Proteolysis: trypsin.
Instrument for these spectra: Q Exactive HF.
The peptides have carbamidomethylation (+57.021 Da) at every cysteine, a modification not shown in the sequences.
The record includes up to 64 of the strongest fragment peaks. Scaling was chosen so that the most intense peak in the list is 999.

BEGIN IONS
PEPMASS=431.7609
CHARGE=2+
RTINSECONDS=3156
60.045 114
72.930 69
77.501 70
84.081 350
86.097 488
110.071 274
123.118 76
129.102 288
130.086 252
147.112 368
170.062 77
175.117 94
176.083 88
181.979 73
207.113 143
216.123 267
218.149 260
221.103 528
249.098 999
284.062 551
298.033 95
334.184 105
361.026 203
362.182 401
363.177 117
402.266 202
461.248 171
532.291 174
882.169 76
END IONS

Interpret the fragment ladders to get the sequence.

A neutral mass of 861.507 Da follows from the precursor at m/z 431.7609 with charge 2+.

y-ion ladder, read starting at the C-terminus, from H2O plus a proton (19.018):
y1 147.112: +128.094 = K
y2 218.149: +71.037 = A
y4 402.266: +184.117 = possibly A + L/I (order not shown)
Last y ion to MH+: 460.25 = a gap of unknown composition

b ions in order from the N-terminus, measured from a proton (1.007):
b2 249.098: +248.091 = possibly M(+15.99) + T (order not shown)
b3 362.182: +113.084 = L/I
b4 461.248: +99.066 = V
b5 532.291: +71.043 = A
The whole peptide (MH+ - H2O) lies 312.21 above the last b ion, matching maybe R + R

Between the cleavages of b 532.291 and y 218.149, by the precursor mass: 113.08 = L/I

These singly charged ions give only part of the sequence: (248.091 Da)LVALAK. L is written for L/I.

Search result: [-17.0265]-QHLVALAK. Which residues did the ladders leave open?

Gap 248.091 -> [-17.0265]-QH (248.091)
The whole peptide comes to 861.507 Da, against 861.507 measured.

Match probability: 99%
Fragment ions: 84.081 is imm(K-NH3), 86.097 is imm(L/I), 110.071 is imm(H), 129.102 is y1-H2O, 130.086 is y1-NH3, 147.112 is y1, 218.149 is y2, 221.103 is a2, 249.098 is b2, 334.184 is a3, 362.182 is b3, 402.266 is y4, 461.248 is b4, 532.291 is b5